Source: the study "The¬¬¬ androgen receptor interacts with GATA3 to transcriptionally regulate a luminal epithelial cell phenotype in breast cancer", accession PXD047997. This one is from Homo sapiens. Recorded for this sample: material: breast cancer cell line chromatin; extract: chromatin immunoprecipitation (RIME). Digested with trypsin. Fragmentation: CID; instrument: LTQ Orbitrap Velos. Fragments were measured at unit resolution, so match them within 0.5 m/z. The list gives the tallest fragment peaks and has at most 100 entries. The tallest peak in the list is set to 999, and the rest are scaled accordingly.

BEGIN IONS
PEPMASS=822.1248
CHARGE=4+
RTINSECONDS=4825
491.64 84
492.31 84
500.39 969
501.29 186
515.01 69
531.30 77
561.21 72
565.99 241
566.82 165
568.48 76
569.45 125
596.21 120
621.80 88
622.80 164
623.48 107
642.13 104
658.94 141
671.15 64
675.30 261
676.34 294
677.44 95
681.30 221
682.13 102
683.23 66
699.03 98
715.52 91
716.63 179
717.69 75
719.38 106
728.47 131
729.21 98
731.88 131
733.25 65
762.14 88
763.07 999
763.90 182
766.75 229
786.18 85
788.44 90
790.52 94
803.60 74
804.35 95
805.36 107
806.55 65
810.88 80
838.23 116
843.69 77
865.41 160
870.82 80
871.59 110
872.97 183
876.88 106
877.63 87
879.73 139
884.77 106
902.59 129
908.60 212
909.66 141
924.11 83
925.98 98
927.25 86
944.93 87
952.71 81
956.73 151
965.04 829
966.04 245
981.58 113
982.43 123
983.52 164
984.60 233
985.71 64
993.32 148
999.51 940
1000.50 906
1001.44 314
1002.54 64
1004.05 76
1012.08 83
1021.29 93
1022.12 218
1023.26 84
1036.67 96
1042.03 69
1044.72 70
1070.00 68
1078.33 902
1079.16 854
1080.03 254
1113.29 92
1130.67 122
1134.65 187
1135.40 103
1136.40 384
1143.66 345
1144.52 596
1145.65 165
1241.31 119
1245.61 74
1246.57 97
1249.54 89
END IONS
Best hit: ADNNFNKEQQ[+0.9840]N[+0.9840]AFYEILNMPNLNEEQR (less likely, 20%) or ADNNFNKEQ[+0.9840]Q[+0.9840]NAFYEILNMPNLNEEQR (less likely, 10%) or ADNNFNKEQ[+0.9840]QN[+0.9840]AFYEILNMPNLNEEQR (less likely, 5%) or ADNNFN[+0.9840]KEQQ[+0.9840]NAFYEILNMPNLNEEQR (less likely, 5%) or another sequence or form (about even, 60%)
Measured neutral mass: 3284.470 Da
Annotated peaks, taking the likeliest candidate: 500.39 y8++, 531.30 b9++, 561.21 y4, 675.30 y5, 676.34 b6, 677.44 b6 M+1, 788.44 y6, 804.35 b7, 902.59 y7, 908.60 b15++, 965.04 b16++, 999.51 y8, 1078.33 b18++, 1113.29 y18++, 1130.67 y9, 1249.54 b21++